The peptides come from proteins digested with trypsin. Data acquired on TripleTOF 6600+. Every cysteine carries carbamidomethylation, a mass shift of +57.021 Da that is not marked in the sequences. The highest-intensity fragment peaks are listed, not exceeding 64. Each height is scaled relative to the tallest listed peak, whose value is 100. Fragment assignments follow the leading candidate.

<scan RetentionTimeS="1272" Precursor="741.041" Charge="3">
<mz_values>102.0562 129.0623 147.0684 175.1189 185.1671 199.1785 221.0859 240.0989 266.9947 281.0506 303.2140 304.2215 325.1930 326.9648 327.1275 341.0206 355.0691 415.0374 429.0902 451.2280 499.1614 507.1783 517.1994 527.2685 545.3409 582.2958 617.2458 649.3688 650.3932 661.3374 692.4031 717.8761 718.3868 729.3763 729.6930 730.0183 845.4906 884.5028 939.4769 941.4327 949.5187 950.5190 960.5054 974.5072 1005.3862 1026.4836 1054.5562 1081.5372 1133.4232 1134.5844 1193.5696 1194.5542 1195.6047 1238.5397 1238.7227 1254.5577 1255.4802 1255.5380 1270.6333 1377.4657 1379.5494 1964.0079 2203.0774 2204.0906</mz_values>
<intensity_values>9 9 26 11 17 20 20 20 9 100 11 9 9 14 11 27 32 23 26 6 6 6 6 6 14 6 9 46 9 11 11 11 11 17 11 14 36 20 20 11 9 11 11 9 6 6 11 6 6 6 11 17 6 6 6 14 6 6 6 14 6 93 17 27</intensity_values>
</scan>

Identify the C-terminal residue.
The residue is arginine (R).

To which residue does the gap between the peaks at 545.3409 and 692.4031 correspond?
The distance between the peaks is 147.0622, which fits the residue mass of phenylalanine (F), 147.0684.

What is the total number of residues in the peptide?
Residue count: 18.

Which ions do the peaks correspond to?
102.0562 (a1); 175.1189 (y1); 240.0989 (b2-H2O); 303.2140 (y2); 327.1275 (b3-H2O); 545.3409 (y4); 661.3374 (y10²⁺); 692.4031 (y5); 717.8761 (y11²⁺); 949.5187 (y7); 1193.5696 (y9); 1964.0079 (y16)

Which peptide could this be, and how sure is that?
{"EQSSQQVLKDEEQFLEKR": "near certain, 99%"}

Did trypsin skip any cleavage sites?
The count is 2, after K9 and K17.

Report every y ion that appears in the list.
y1, y2, y4, y5, y7, y9, y10, y11 and y16.

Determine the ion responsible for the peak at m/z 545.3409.
That's y4 at m/z 545.3409, in other words the last 4 residues (LEKR), charge 1+.